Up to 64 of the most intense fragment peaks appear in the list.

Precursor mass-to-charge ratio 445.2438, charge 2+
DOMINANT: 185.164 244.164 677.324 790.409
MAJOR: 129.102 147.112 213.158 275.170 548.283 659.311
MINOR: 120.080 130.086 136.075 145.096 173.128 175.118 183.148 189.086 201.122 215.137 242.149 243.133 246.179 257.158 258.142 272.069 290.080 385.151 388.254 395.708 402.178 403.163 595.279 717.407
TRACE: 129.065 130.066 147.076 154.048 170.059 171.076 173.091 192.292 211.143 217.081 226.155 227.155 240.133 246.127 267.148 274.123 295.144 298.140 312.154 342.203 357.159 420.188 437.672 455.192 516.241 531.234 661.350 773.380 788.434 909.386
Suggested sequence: VLEC(+57.02)LQK
Estimated probability: 99%
PTMs: carbamidomethylation on C4; Formula: C38H68N10O12S; Theoretical neutral mass: 888.4739 Da; Bonds covered: 6 of 6; Taxon: Caenorhabditis elegans; Order not shown by the fragments: none
Annotation: 147.112 [y1+], 275.170 [y2+], 388.254 [y3+], 548.283 [y4+], 677.324 [y5+], 790.409 [y6+], 395.708 [y6++], 213.158 [b2+], 342.203 [b3+], 129.102 [y1-H2O+], 130.086 [y1-NH3+], 257.158 [y2-H2O+], 258.142 [y2-NH3+], 659.311 [y5-H2O+], 773.380 [y6-NH3+], 185.164 [a2+], 215.137 [int LE-CO], 242.149 [int LQ], 243.133 [int LE], 246.127 [int C(+57.02)L-CO], 272.069 [int EC(+57.02)-H2O], 274.123 [int C(+57.02)L], 290.080 [int EC(+57.02)], 385.151 [int LEC(+57.02)-H2O], 402.178 [int C(+57.02)LQ], 403.163 [int LEC(+57.02)]

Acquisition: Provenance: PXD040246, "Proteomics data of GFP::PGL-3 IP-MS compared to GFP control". The sample was prepared from Caenorhabditis elegans. Experimental condition: material: embryos; treatment: heat stress (26 °C); extract: GFP-Trap immunoprecipitation. The peptides come from proteins digested with trypsin. For these measurements the instrument was Orbitrap Exploris 480 and fragmentation was done by HCD.